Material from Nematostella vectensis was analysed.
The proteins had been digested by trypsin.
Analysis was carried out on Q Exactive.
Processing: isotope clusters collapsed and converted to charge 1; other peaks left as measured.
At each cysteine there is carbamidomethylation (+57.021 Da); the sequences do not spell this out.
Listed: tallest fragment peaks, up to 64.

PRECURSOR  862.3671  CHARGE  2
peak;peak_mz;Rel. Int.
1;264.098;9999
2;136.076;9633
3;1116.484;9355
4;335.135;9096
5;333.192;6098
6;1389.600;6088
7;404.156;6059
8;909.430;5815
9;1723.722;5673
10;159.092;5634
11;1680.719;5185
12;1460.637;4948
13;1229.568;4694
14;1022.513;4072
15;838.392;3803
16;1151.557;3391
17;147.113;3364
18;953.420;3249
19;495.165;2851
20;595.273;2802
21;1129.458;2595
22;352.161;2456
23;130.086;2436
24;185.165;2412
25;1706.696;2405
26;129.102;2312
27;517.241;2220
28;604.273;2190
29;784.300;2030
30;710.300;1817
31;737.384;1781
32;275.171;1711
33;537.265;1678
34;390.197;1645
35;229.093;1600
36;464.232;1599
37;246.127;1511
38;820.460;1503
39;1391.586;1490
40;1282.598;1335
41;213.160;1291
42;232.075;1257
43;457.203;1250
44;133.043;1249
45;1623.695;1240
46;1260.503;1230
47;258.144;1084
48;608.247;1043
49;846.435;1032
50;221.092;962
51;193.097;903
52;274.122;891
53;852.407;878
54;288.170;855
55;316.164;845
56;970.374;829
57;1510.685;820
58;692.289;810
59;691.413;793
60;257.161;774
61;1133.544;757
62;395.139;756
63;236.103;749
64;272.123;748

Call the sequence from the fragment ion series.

For the precursor at m/z 862.3671 in charge state 2+, the neutral mass is 1722.720 Da.

Starting from water plus a proton (19.018), the y series reads from the C-terminus:
y1 147.113: +128.095 = K
y2 333.192: +186.079 = W
y3 464.232: +131.040 = M
y4 595.273: +131.041 = M
y5 710.300: +115.027 = D
y6 838.392: +128.092 = K
y7 953.420: +115.028 = D
y8 1116.484: +163.064 = Y
y9 1229.568: +113.084 = L/I
y10 1389.600: +160.032 = C(+57.02)
y11 1460.637: +71.037 = A
y12 1623.695: +163.058 = Y
From the last y ion up to MH+: 100.03 = G with the terminal +43.01

The b series goes from the N-terminus, and its starting value is a proton (1.007):
b(n) 264.098: +263.091 = a stretch that the mass alone does not identify
b(n) 335.135: +71.037 = A
b(n) 495.165: +160.030 = C(+57.02)
b(n) 608.247: +113.082 = L/I
b(n) 1129.458: +521.211 = a stretch that the mass alone does not identify
b(n) 1260.503: +131.045 = M
What remains between the final b ion and the whole peptide (MH+, less water)? 445.21 = a stretch that the mass alone does not identify

So the match is (+43.01)-GYACIYDKDMMWK, and its mass works out to 1722.720 Da. The mass differences alone cannot distinguish L from I.

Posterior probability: 85%
Peak assignments: y1-18 at 129.102, y1-17 at 130.086, imm. C(cam) at 133.043, imm. Y at 136.076, y1 at 147.113, imm. W at 159.092, int(AC) at 232.075, a2 at 236.103, int(CI-28) at 246.127, b2 at 264.098, int(CI) at 274.122, y2-17 at 316.164, y2 at 333.192, b3 at 335.135, int(YAC) at 395.139, y3 at 464.232, b4 at 495.165, y4 at 595.273, b5 at 608.247, y5-18 at 692.289, y5 at 710.300, y6 at 838.392, y7 at 953.420, y8 at 1116.484, b9 at 1129.458, y9 at 1229.568, b10 at 1260.503, y10 at 1389.600, y11 at 1460.637, y12 at 1623.695, parent at 1723.722